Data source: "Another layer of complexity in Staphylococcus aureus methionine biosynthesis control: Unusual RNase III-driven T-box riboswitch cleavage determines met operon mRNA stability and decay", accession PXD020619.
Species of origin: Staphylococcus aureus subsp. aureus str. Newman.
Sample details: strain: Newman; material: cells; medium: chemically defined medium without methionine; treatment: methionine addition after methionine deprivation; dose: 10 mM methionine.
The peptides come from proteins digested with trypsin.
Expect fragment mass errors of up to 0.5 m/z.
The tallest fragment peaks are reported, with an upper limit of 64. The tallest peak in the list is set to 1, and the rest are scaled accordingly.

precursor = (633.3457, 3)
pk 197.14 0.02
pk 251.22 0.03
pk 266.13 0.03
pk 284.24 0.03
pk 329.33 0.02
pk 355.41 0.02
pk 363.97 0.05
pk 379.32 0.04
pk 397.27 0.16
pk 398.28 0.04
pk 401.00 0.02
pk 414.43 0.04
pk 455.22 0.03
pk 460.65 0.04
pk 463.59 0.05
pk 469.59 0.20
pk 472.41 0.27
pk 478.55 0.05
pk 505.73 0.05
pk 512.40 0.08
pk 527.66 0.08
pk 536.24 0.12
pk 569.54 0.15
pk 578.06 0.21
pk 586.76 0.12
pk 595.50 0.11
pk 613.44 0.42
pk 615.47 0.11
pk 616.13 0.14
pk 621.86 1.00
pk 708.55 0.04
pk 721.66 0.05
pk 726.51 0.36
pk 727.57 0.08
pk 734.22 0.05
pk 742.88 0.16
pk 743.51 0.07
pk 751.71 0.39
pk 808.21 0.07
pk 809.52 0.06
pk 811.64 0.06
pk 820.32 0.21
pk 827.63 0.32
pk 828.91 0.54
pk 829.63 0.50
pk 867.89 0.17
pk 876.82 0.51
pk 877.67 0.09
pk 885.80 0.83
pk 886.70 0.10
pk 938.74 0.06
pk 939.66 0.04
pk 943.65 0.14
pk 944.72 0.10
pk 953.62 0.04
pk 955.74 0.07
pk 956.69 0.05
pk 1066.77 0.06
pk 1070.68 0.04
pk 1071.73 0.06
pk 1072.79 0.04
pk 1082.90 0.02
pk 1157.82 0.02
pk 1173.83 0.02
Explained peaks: 284.24 [y_2]; 397.27 [y_3]; 512.40 [y_4]; 613.44 [y_5]; 726.51 [y_6]; 363.97 [y_6(2+)]; 827.63 [y_7]; 414.43 [y_7(2+)]; 955.74 [y_8]; 478.55 [y_8(2+)]; 1070.68 [y_9]; 721.66 [y_12(2+)]; 828.91 [y_14(2+)]; 885.80 [y_15(2+)]; 329.33 [b_3]; 943.65 [b_8]; 472.41 [b_8(2+)]; 1071.73 [b_9]; 751.71 [b_13(2+)]; 808.21 [b_14(2+)]; 876.82 [b_15(2+)]; 379.32 [y_3-H2O]; 595.50 [y_5-H2O]; 708.55 [y_6-H2O]; 809.52 [y_7-H2O]; 469.59 [y_8-H2O(2+)]; 820.32 [y_14-H2O(2+)]; 569.54 [b_5-NH3]; 811.64 [b_7-NH3]; 578.06 [b_10-H2O(2+)]; 527.66 [b_9-H2O(2+) or y_9-NH3(2+)]; 536.24 [y_9(2+) or b_9(2+)]; 586.76 [b_10(2+) or b_5]; 742.88 [b_13-H2O(2+) or b_13-NH3(2+)]; 398.28 [y_3 13C]; 727.57 [y_6 13C]; 944.72 [b_8 13C]; 956.69 [y_8 13C]; 1072.79 [b_9 13C]
Top hit: KISKEELDQTLTDLHK
Match confidence: very high, 99%
Modifications: none
Molecular formula: C82H140N22O29
Theoretical neutral mass: 1897.0157 Da
Error: -0.2 ppm
Share of listed intensity explained: 70%
Bonds covered: 13 of 15
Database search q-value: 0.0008
From protein: 5-methyltetrahydropteroyltriglutamate--homocysteine methyltransferase (metE, A6QE38)
Position in protein: 31-46
Protein's organism: Staphylococcus aureus
Stretches of unproven order: E5-L7